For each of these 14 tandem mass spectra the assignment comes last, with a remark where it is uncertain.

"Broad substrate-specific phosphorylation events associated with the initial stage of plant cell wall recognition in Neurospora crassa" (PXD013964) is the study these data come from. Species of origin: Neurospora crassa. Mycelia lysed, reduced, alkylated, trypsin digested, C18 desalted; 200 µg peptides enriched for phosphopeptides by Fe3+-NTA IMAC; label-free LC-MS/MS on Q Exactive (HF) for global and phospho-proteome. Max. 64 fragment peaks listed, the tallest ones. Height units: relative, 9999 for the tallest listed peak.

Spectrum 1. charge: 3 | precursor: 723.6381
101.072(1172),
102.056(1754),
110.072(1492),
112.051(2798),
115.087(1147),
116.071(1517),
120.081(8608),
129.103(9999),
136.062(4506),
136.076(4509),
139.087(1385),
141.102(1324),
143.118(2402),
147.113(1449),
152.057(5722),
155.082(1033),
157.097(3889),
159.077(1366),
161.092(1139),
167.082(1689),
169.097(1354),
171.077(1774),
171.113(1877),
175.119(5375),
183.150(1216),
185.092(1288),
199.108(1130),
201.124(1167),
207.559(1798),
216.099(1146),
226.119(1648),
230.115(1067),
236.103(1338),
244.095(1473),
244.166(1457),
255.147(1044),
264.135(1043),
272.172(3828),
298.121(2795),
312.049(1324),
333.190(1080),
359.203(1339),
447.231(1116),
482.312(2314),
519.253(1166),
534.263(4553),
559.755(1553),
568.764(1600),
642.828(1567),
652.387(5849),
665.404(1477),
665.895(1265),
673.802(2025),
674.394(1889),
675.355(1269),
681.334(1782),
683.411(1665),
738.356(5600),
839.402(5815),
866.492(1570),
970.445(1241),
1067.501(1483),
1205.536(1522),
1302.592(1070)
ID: GVSTGGEYPSS[Phospho]PMTGFSNTGR (fairly confident, 85%); or GVSTGGEYPS[Phospho]SPMTGFSNTGR (doubtful, 10%)
Positional isomers that this scan does not fully resolve.
Chemical formula: C87H134N25O36PS | Mass error: +2.0 ppm | Matched intensity: 47% | Bond coverage: 10 of 20 | Order not fixed by the main ion series: G1-V2, S3-S11, T19-G20
Fragment assignments for the first candidate: 102.056 (E immonium), 120.081 (F immonium), 129.103 (a2), 136.076 (Y immonium), 139.087 (b2-18), 157.097 (b2), 159.077 (TG internal), 167.082 (PS-18 internal), 175.119 (y1), 185.092 (PS internal), 216.099 (NT internal), 226.119 (b3-18), 244.095 (GGE internal), 333.190 (y3), 447.231 (y4), 534.263 (y5), 568.764 (y11-98^2), 681.334 (y6), 738.356 (y7), 839.402 (y8), 970.445 (y9), 1067.501 (y10)

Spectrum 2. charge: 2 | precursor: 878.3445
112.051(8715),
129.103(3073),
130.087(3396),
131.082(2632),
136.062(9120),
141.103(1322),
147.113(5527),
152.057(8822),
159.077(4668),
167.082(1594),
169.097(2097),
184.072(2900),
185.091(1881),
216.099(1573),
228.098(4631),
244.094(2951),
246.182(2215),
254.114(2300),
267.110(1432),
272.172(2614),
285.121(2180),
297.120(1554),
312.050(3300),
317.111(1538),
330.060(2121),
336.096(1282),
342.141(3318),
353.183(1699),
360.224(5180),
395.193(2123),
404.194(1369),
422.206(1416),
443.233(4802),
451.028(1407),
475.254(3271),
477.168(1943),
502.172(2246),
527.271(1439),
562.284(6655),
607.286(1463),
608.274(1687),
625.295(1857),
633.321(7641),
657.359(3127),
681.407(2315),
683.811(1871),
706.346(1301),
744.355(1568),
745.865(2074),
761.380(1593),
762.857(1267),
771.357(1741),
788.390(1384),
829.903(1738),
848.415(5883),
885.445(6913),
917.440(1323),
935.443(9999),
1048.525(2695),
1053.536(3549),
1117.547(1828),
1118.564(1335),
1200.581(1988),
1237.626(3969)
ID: SAS[Phospho]NTS[Phospho]LSSQASDNVK (leaning, 70%); or SASNT[Phospho]S[Phospho]LSSQASDNVK (doubtful, 15%); or SAS[Phospho]NT[Phospho]SLSSQASDNVK (doubtful, 10%)
Positional isomers that this scan does not fully resolve.
Fragment assignments for the first candidate: 129.103 (y1-18), 130.087 (y1-17), 131.082 (a2), 147.113 (y1), 159.077 (b2), 228.098 (b3-98), 246.182 (y2), 317.111 (SDN internal), 342.141 (b4-98), 360.224 (y3), 475.254 (y4), 562.284 (y5), 633.321 (y6), 744.355 (y7-17), 761.380 (y7), 848.415 (y8), 917.440 (y9-18), 935.443 (y9), 1048.525 (y10), 1117.547 (y11-98), 1118.564 (y11-98+i)

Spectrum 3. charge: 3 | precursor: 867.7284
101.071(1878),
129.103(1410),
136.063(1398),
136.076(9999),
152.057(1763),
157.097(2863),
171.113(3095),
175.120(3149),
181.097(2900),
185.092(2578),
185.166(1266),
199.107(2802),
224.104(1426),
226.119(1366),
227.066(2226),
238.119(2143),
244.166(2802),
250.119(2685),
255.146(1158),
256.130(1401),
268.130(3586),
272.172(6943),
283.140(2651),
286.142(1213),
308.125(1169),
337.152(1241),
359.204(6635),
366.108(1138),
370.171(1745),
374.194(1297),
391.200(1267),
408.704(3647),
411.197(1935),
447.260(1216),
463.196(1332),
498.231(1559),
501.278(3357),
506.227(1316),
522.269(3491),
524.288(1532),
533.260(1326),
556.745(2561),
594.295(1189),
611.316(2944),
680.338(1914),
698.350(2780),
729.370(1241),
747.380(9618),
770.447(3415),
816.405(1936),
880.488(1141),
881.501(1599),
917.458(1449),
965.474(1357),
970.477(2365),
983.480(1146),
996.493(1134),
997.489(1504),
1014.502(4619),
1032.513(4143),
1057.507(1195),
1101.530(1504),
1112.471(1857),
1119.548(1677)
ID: not identified

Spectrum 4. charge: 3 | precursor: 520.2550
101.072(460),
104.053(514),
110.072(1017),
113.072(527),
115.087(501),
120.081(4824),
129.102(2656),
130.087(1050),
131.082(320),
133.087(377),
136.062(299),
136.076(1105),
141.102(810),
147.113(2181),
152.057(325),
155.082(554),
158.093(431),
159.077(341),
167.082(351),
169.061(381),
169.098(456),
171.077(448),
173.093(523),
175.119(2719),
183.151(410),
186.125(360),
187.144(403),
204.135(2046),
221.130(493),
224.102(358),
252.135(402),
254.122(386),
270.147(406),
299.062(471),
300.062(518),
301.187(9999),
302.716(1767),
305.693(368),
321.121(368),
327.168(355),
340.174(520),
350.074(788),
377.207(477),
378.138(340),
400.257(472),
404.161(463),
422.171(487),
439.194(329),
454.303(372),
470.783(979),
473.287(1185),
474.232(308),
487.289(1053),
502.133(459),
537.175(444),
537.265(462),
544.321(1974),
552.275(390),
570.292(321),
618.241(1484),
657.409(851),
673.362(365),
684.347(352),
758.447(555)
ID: QGT[Phospho]STLVGTFSVPGK (doubtful, 35%); or QGTS[Phospho]TLVGTFSVPGK (doubtful, 25%); or QGTST[Phospho]LVGTFSVPGK (doubtful, 20%); or QGTSTLVGT[Phospho]FSVPGK (doubtful, 5%)
Positional isomers that this scan does not fully resolve.
Fragment assignments for the first candidate: 101.072 (a1), 120.081 (F immonium), 129.102 (y1-18), 130.087 (y1-17), 131.082 (GT-28 internal), 147.113 (y1), 155.082 (PG internal), 158.093 (a2), 159.077 (GT internal), 169.061 (b2-17), 186.125 (y2-18), 204.135 (y2), 301.187 (y3), 350.074 (b3-17), 400.257 (y4), 487.289 (y5), 537.175 (b5-18), 570.292 (b6-98)

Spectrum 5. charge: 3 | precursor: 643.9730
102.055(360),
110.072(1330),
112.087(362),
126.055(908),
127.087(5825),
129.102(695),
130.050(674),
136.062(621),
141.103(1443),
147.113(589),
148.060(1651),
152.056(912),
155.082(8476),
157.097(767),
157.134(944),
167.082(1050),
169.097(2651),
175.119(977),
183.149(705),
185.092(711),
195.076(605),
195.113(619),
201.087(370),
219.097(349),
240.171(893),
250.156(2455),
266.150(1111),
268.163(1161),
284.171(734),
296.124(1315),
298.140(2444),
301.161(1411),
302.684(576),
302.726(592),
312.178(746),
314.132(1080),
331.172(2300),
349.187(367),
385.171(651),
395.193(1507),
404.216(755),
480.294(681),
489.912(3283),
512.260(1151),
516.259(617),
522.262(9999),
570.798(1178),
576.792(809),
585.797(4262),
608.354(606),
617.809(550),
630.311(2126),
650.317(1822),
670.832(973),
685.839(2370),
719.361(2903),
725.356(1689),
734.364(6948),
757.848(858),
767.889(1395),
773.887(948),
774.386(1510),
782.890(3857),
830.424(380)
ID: GPLPPAEPTEQIRDSS[Phospho]R (tentative, 55%); or GPLPPAEPTEQIRDS[Phospho]SR (doubtful, 35%); or GPLPPAEPT[Phospho]EQIRDSSR (doubtful, 5%)
Positional isomers that this scan does not fully resolve.
Fragment assignments for the first candidate: 102.055 (E immonium), 112.087 (R-17 immonium), 127.087 (a2), 155.082 (b2), 175.119 (y1), 240.171 (a3), 250.156 (b3-18), 266.150 (PPA internal), 268.163 (b3), 298.140 (PAE internal), 331.172 (y3-98), 395.193 (PPAE internal), 585.797 (y10-98^2), 650.317 (y11-98^2), 685.839 (y12-98^2), 734.364 (y13-98^2), 782.890 (y14-98^2)

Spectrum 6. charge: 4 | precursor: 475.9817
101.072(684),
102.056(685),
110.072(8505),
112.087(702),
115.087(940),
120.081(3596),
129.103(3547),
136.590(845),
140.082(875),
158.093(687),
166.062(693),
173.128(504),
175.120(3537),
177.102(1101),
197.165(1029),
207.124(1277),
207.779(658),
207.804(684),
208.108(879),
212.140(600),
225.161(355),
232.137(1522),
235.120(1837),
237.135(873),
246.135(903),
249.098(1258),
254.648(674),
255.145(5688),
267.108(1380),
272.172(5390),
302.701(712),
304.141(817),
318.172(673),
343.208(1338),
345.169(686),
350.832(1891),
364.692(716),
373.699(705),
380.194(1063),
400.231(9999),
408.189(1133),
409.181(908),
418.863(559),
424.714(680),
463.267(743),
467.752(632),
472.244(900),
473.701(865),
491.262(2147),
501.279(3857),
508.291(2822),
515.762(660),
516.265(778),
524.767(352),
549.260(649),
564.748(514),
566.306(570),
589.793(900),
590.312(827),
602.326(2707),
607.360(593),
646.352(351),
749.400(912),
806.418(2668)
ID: KLEHVSS[Phospho]PHGFTTGAPR (leaning, 80%); or KLEHVS[Phospho]SPHGFTTGAPR (doubtful, 20%)
Positional isomers that this scan does not fully resolve.
Fragment assignments for the first candidate: 102.056 (E immonium), 110.072 (H immonium), 112.087 (R-17 immonium), 120.081 (F immonium), 136.590 (y2^2), 158.093 (y1-17), 175.120 (y1), 207.124 (PH-28 internal), 225.161 (b2-17), 232.137 (b6^3), 235.120 (PH internal), 237.135 (HV internal), 246.135 (b4-17^2), 249.098 (EH-18 internal), 254.648 (b4^2), 255.145 (y2-17), 267.108 (EH internal), 272.172 (y2), 343.208 (y3), 380.194 (LEH internal), 400.231 (y4), 472.244 (y9^2), 491.262 (b4-17), 501.279 (y5), 508.291 (b4), 602.326 (y6), 607.360 (b5), 749.400 (y7), 806.418 (y8)

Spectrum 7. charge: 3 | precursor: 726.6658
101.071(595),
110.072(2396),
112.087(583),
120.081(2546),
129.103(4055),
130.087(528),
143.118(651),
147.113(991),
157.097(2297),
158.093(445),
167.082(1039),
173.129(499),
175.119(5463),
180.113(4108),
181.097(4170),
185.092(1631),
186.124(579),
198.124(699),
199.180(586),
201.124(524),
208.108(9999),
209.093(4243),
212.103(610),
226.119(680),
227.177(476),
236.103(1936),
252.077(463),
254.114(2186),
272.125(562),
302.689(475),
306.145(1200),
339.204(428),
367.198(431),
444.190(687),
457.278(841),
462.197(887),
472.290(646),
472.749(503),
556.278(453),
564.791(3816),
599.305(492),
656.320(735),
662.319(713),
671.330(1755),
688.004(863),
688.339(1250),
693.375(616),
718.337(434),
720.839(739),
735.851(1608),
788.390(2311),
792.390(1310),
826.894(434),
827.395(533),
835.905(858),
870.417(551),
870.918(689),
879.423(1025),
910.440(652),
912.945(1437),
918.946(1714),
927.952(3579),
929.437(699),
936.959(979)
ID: QPPSSIEGSS[Phospho]PSRPTMFHR (fairly confident, 95%)
Chemical formula: C89H141N28O32PS | Mass error: +1.4 ppm | Matched intensity: 60% | Bond coverage: 5 of 18 | Order not fixed by the main ion series: Q1-P2, P3-S10, P11-S12, P14-H18
Fragment assignments: 101.071 (a1), 110.072 (H immonium), 112.087 (R-17 immonium), 120.081 (F immonium), 157.097 (PS-28 internal), 158.093 (y1-17), 167.082 (PS-18 internal), 173.129 (SI-28 internal), 175.119 (y1), 185.092 (PS internal), 198.124 (a2), 201.124 (SI internal), 208.108 (b2-18), 209.093 (b2-17), 226.119 (b2), 254.114 (PSS-18 internal), 272.125 (PSS internal), 306.145 (b3-17), 472.749 (y7^2), 556.278 (y9-17^2), 564.791 (y9^2), 599.305 (y10-98^2), 671.330 (y12-98^2), 735.851 (y13-98^2), 788.390 (y6), 792.390 (y14-98^2), 835.905 (y15-98^2), 879.423 (y16-98^2), 927.952 (y17-98^2)

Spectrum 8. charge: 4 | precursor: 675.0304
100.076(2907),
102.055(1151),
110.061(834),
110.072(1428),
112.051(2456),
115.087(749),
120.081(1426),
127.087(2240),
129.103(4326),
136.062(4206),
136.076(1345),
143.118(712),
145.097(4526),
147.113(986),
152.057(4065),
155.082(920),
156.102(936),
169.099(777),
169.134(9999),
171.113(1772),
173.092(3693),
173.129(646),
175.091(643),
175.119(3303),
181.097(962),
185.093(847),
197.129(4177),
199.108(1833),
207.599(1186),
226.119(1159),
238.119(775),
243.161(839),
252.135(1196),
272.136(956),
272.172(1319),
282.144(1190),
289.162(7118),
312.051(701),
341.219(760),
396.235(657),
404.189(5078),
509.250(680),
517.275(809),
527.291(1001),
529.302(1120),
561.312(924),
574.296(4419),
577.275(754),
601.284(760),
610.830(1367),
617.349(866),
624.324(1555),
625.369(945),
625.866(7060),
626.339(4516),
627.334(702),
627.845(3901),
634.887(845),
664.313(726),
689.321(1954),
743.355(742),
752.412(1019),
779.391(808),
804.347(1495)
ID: unknown

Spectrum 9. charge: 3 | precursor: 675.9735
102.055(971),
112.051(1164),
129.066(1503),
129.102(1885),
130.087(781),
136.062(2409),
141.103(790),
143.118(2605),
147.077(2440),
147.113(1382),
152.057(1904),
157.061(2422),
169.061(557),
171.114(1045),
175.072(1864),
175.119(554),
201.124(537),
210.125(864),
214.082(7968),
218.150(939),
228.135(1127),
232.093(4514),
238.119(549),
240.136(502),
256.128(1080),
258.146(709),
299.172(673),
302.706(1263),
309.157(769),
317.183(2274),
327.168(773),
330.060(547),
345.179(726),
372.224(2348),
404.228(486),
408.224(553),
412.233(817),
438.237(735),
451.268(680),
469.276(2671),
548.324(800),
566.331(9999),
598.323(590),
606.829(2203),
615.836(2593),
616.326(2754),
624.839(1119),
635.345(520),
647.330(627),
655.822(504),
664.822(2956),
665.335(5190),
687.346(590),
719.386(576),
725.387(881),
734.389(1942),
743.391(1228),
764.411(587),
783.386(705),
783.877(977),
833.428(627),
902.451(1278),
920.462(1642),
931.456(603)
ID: SSGLSS[Phospho]VPASRPSS[Phospho]PPPGAK (leaning, 65%); or SSGLS[Phospho]SVPASRPSS[Phospho]PPPGAK (doubtful, 10%); or SSGLSS[Phospho]VPAS[Phospho]RPSSPPPGAK (doubtful, 5%); or SSGLSS[Phospho]VPASRPS[Phospho]SPPPGAK (doubtful, 5%)
Positional isomers that this scan does not fully resolve.
Fragment assignments for the first candidate: 129.066 (GA internal), 129.102 (y1-18), 130.087 (y1-17), 143.118 (GL-28 internal), 147.077 (a2), 147.113 (y1), 157.061 (b2-18), 171.114 (GL internal), 175.072 (b2), 201.124 (y2-17), 214.082 (b3-18), 218.150 (y2), 232.093 (b3), 238.119 (PAS-18 internal), 256.128 (PAS internal), 258.146 (y3-17), 317.183 (a4), 327.168 (b4-18), 345.179 (b4), 372.224 (y4), 412.233 (PASR internal), 469.276 (y5), 566.331 (y6), 615.836 (y13-98^2), 655.822 (y13-18^2), 664.822 (y13^2)

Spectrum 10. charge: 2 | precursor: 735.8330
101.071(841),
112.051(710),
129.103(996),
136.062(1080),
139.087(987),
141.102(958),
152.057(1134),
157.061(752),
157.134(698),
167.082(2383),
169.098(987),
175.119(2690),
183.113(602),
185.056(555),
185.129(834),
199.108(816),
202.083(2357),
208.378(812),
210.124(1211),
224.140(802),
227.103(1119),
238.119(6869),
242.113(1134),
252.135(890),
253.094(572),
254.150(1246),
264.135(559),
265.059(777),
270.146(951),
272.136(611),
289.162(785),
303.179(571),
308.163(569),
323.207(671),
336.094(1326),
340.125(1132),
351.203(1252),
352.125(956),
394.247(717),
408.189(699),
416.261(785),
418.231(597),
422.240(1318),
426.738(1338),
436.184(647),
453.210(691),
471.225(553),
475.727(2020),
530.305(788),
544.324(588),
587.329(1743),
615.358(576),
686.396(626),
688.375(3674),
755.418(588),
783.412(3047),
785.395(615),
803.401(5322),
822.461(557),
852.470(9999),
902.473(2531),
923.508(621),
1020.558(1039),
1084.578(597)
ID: SNSS[Phospho]LVDTGGAINR (fairly confident, 85%); or SNS[Phospho]SLVDTGGAINR (doubtful, 15%)
Positional isomers that this scan does not fully resolve.
Chemical formula: C55H96N19O26P | Mass error: +0.2 ppm | Matched intensity: 26% | Bond coverage: 8 of 13 | Order not fixed by the main ion series: S1-N2, S3-L5, G10-I12
Fragment assignments for the first candidate: 175.119 (y1), 185.056 (b2-17), 202.083 (b2), 272.136 (y2-17), 289.162 (y2), 471.225 (b5-98), 530.305 (y5), 587.329 (y6), 688.375 (y7), 785.395 (y8-18), 803.401 (y8), 902.473 (y9), 1084.578 (y11-98)

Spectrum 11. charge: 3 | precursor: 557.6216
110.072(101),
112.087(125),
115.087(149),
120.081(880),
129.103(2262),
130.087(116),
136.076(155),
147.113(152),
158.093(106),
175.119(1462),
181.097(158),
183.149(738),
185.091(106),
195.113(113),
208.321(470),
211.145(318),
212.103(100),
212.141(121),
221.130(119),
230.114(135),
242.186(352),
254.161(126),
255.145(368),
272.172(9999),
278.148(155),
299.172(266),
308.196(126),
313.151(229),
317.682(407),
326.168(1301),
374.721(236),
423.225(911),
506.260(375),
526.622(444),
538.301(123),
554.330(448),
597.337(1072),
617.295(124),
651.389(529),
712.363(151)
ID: LKTQT[Phospho]PPLDPLDPR (fairly confident, 90%); or LKT[Phospho]QTPPLDPLDPR (doubtful, 5%)
Positional isomers that this scan does not fully resolve.
Chemical formula: C71H120N19O25P | Mass error: -0.6 ppm | Matched intensity: 74% | Bond coverage: 5 of 13 | Order not fixed by the main ion series: L1-K2, T3-L8, P10-D12
Fragment assignments for the first candidate: 112.087 (R-17 immonium), 158.093 (y1-17), 175.119 (y1), 183.149 (PL-28 internal), 195.113 (PP internal), 211.145 (PL internal), 212.103 (TQ-18 internal), 230.114 (TQ internal), 242.186 (b2), 254.161 (y2-18), 255.145 (y2-17), 272.172 (y2), 299.172 (y5^2), 308.196 (PPL internal), 326.168 (PLD internal), 374.721 (b7-98^2), 423.225 (PPLD internal), 554.330 (b5-98), 597.337 (y5), 651.389 (b6-98), 712.363 (y6)

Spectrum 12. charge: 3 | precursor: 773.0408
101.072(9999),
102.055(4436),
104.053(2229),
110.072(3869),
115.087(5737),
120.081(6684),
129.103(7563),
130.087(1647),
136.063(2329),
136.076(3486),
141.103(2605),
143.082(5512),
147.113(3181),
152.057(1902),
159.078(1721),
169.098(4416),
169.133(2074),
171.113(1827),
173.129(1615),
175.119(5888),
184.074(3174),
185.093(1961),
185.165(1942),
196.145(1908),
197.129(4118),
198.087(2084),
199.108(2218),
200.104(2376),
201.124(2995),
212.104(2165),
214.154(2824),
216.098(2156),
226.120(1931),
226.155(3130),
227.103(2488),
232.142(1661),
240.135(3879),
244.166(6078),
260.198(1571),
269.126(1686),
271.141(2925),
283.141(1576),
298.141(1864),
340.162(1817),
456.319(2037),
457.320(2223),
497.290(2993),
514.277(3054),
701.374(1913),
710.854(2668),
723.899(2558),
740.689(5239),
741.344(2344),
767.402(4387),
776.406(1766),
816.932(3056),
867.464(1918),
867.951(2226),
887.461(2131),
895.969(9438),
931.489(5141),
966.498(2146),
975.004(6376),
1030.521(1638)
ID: AAQSAGTVLSNSPIRHDS[Phospho]VNGR (confident, 98%)
Chemical formula: C91H154N33O36P | Mass error: +1.5 ppm | Matched intensity: 39% | Bond coverage: 4 of 21 | Order not fixed by the main ion series: S4-N20
Fragment assignments: 101.072 (Q immonium), 110.072 (H immonium), 115.087 (a2), 143.082 (b2), 175.119 (y1), 198.087 (SAG-18 internal), 216.098 (SAG internal), 232.142 (y2), 271.141 (b3), 340.162 (b4-18), 514.277 (y5-98), 710.854 (y13-98^2), 767.402 (y14-98^2), 816.932 (y15-98^2), 867.464 (y16-98^2), 867.951 (y16-98^2+i), 895.969 (y17-98^2), 931.489 (y18-98^2), 975.004 (y19-98^2)

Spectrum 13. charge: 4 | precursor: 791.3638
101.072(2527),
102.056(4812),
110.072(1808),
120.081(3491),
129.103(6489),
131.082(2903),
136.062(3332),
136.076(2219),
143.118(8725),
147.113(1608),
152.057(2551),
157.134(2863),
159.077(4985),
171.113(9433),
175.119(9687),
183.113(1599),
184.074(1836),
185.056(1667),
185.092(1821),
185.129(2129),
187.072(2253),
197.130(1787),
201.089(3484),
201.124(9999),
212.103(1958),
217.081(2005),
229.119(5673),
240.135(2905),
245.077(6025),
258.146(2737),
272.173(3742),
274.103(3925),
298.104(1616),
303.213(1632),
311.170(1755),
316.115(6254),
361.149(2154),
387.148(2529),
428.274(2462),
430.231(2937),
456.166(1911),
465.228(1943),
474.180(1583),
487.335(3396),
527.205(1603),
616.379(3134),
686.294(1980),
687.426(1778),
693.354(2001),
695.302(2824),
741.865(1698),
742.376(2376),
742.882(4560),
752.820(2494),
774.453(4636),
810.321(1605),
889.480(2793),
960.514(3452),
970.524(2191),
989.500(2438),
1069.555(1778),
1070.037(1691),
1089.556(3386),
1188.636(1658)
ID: no confident match

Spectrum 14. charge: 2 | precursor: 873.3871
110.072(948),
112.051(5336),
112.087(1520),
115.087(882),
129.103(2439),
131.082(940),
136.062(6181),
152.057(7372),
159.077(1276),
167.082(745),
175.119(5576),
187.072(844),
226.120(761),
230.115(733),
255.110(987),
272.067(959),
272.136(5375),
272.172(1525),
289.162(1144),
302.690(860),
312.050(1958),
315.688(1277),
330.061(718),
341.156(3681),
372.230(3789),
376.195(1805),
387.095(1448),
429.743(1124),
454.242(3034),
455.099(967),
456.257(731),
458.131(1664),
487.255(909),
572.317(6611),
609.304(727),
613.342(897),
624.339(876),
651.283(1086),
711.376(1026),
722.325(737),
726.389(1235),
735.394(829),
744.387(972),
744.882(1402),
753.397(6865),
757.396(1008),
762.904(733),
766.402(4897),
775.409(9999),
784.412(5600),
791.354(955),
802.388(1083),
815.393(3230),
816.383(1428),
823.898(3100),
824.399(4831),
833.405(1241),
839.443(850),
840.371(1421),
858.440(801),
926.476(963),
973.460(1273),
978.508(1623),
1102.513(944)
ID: RDS[Phospho]IVASPTS[Phospho]PVSNR (leaning, 75%); or RDS[Phospho]IVAS[Phospho]PTSPVSNR (doubtful, 20%)
Positional isomers that this scan does not fully resolve.
Fragment assignments for the first candidate: 112.087 (R-17 immonium), 175.119 (y1), 255.110 (b2-17), 272.136 (b2), 289.162 (y2), 341.156 (b3-98), 376.195 (y3), 454.242 (b4-98), 572.317 (y5), 651.283 (b5), 711.376 (b7-98), 722.325 (b6), 791.354 (b7-18), 824.399 (precursor-98^2), 839.443 (y8-98), 840.371 (y7), 926.476 (y9-98)